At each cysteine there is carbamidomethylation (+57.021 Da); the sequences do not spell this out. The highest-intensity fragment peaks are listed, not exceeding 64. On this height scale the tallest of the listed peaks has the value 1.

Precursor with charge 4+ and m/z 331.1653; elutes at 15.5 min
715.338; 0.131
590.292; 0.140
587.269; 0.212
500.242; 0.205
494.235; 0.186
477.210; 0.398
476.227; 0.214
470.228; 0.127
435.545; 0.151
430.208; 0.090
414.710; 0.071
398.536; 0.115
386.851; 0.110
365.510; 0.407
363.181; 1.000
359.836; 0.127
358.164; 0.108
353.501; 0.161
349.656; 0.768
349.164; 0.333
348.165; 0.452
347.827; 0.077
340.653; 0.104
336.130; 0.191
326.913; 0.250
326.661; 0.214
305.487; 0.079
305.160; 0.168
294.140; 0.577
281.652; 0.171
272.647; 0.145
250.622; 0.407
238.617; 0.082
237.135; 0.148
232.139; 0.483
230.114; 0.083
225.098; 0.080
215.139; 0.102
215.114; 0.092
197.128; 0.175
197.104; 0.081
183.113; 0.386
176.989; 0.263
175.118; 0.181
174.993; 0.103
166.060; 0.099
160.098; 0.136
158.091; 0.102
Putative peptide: QVHEIQSHMGR [99%]
Modified residues: none; Elemental formula: C54H88N20O17S; Precursor mass error: -2.7 ppm; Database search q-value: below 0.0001; From protein: Golgi SNAP receptor complex member 2 (Gosr2, A0A8C2MW78); Location: 11-21; Species: Cricetulus griseus; Observed mass: 1320.632 Da; Order not fixed by the main ion series: H3-E4
Assigned peaks:
158.091,y(1)-NH3
175.118,y(1)
197.104,int SH-CO
215.114,y(2)-NH3
225.098,int SH
232.139,y(2)
237.135,int VH
238.617,b(4)-H2O^2
250.622,y(4)^2
294.140,y(5)^2
326.661,p-H2O^4
326.913,p-NH3^4
348.165,b(3)-NH3
349.164,y(6)-H2O^2
349.656,y(6)-NH3^2
358.164,y(6)^2
363.181,y(3)
365.510,y(9)^3
398.536,y(10)^3
414.710,y(7)^2
470.228,y(8)-H2O^2
476.227,b(4)-H2O
477.210,b(4)-NH3
494.235,b(4)
500.242,y(4)
587.269,y(5)
590.292,b(5)-NH3
715.338,y(6)

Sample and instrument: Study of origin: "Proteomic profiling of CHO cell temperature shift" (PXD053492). Material from Cricetulus griseus was analysed. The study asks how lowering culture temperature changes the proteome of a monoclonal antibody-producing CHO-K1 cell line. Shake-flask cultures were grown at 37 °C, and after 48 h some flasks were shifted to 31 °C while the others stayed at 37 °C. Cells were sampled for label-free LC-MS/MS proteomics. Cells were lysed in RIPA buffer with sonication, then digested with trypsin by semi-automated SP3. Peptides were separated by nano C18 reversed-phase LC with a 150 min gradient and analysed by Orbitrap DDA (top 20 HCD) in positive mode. For digestion, trypsin was used. Setup: Orbitrap Eclipse, HCD.